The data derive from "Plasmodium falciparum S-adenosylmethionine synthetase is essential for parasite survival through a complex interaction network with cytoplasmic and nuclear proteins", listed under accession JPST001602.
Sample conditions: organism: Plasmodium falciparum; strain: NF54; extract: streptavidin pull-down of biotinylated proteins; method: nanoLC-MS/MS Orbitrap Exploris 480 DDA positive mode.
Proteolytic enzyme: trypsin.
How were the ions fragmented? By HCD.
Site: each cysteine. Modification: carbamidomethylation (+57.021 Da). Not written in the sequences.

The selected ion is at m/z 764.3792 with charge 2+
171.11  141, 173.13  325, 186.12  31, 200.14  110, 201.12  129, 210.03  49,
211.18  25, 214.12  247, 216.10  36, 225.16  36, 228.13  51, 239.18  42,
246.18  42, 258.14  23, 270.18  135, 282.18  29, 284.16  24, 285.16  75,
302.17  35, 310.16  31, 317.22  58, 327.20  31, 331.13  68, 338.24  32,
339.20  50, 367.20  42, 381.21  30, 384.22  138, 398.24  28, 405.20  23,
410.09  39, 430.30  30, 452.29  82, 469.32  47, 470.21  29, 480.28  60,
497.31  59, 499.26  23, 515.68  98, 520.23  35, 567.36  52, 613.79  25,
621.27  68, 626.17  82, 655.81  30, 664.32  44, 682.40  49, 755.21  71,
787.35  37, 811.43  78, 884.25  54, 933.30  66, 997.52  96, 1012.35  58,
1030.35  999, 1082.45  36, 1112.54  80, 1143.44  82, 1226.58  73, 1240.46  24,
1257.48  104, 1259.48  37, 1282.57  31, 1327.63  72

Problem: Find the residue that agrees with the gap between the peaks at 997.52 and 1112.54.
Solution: Between the peaks lies a gap of 115.02, matching aspartate (D), for which the residue mass is 115.03.

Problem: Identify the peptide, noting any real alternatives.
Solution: SLTNDWEDHLAVK (confident)

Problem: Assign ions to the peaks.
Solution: 173.13 a2, 201.12 b2, 246.18 y2, 284.16 b3-H2O, 302.17 b3, 317.22 y3, 331.13 int(TND), 430.30 y4, 499.26 y8 2+, 567.36 y5, 613.79 y10 2+, 655.81 y11-NH3 2+, 664.32 y11 2+, 682.40 y6, 811.43 y7, 997.52 y8, 1112.54 y9, 1226.58 y10, 1282.57 b11, 1327.63 y11

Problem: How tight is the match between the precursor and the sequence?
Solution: Expected m/z 764.3755; deviation +4.8 ppm.